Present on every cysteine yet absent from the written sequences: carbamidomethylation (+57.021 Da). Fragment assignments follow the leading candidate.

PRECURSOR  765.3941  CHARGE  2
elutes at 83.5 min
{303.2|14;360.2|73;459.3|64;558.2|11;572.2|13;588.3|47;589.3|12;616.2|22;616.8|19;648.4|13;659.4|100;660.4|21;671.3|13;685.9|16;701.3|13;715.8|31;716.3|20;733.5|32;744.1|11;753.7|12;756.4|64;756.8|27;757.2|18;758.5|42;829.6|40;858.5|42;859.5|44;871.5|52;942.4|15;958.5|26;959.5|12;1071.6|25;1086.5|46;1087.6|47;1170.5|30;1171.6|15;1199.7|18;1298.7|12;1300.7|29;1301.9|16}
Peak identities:
360.2  y4
459.3  y5 +V
588.3  y6 +E
659.4  y7 +A
758.5  y8 +V
829.6  y9 +A
958.5  y10 +E
1086.5  y11 +Q
1199.7  y12 +L
1300.7  y13 +T
701.3  b6
871.5  b8 +AV
942.4  b9 +A
1071.6  b10 +E
1170.5  b11 +V
1298.7  b13 +GA
303.2  y3 or a3
756.4  prec-H2O 2+
589.3  y6 isotope
660.4  y7 isotope
959.5  y10 isotope
1171.6  b11 isotope
1301.9  y13 isotope
First choice: TQTLQEAVAEVGAGR (99%)
Mods: none
Chemical formula: C63H108N20O24
Share of listed intensity explained: 67%
Bond coverage: 11 of 14
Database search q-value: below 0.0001
Source protein: DUF3419 family protein (AB1Y20_011509, A0AB34IK01)
Precursor neutral mass: 1528.774 Da
Order not fixed by the main ion series: T1-Q2, G12-A13, G14-R15

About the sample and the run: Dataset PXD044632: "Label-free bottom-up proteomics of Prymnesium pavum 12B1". The biological material was derived from Prymnesium parvum. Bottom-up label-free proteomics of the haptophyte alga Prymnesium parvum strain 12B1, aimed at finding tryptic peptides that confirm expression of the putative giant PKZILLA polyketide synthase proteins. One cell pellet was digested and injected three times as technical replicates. Digestion protease: trypsin. Spectra were acquired by CID fragmentation; the instrument was Orbitrap Fusion. Low-resolution MS/MS; allow 0.5 m/z on fragment masses.